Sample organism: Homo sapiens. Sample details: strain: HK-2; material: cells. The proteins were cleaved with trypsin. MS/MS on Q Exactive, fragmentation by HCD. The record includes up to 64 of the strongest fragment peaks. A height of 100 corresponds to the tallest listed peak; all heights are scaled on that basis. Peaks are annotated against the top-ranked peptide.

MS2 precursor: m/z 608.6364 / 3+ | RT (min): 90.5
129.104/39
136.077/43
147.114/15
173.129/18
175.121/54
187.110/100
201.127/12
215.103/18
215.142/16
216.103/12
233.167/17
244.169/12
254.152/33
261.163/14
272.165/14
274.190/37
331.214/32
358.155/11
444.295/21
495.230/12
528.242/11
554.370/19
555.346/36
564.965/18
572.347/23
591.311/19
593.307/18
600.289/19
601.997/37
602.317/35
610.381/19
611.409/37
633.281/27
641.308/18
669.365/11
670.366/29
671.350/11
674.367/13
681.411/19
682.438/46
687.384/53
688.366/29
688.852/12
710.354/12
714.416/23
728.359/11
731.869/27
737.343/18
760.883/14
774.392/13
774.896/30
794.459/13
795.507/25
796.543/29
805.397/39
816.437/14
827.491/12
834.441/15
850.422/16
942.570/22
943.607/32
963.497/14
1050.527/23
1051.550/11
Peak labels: 136.077 imm Y | 175.121 y1 | 187.110 a2 | 215.103 b2 | 600.289 y4 | 731.869 y12^2+ | 737.343 y5 | 805.397 y13^2+ | 850.422 y6 | 963.497 y7 | 1050.527 y8
Call: DVFSSTHSLLHYFDR, almost certain, 99%
Elemental formula: C83H118N22O25
Theoretical neutral mass: 1822.8638 Da
Precursor error: +12.9 ppm
Explained intensity: 25%
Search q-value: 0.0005
Protein match: Anaphase-promoting complex subunit 5 (ANAPC5, Q9UJX4)
Residues whose order the peaks leave open: D1-V2, S4-H7, Y12-D14